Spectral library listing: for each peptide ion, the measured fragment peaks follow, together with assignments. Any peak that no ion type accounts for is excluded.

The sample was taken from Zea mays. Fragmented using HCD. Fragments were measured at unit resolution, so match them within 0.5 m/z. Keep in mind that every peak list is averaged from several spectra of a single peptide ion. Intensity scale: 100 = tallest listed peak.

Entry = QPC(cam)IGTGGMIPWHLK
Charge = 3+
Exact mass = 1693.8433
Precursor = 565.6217
m/e,int %,assignment
147.15,7.06,y1
159.10,6.92,immonium W
208.16,5.36,b2-H2O
209.16,7.64,b2-NH3
260.33,6.41,y2
328.23,11.86,y8^3+
340.70,24.72,y5^2+
369.20,26.64,b3-NH3
397.35,26.03,y3
539.37,5.65,b5-NH3
583.43,13.95,y4
640.45,5.50,b6-NH3
662.50,5.80,y5-H2O
680.50,100.00,y5
681.51,22.66,y5 M+1
753.43,27.86,b8-H2O
754.40,16.75,b8-H2O M+1
771.44,13.07,b8
793.58,10.78,y6
884.44,38.04,b9-H2O
885.46,9.73,b9-H2O M+1
902.49,11.70,b9
Probability: 0.99

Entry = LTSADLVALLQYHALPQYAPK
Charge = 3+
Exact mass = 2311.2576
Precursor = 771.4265
m/e,int %,assignment
244.15,82.32,y2
315.22,28.52,y3
460.31,25.27,y4-H2O or a5
478.31,13.34,y4
488.33,17.75,b5
573.39,11.17,a6
594.39,6.71,y10^2+
703.44,100.00,y6
715.12,24.15,y12^2+
807.20,72.02,y14^2+
816.57,30.15,y7
817.56,12.60,y7 M+1
856.70,49.51,y15^2+
887.59,36.08,y8
888.57,17.75,y8 M+1
1024.64,44.87,y9
1049.87,35.35,y19^2+
1187.68,37.55,y10
1188.73,19.09,y10 M+1
1315.77,26.51,y11
1316.74,13.24,y11 M+1
1428.84,24.95,y12
1429.88,14.10,y12 M+1
1612.98,15.43,y14
1614.02,8.17,y14 M+1
Probability: 0.99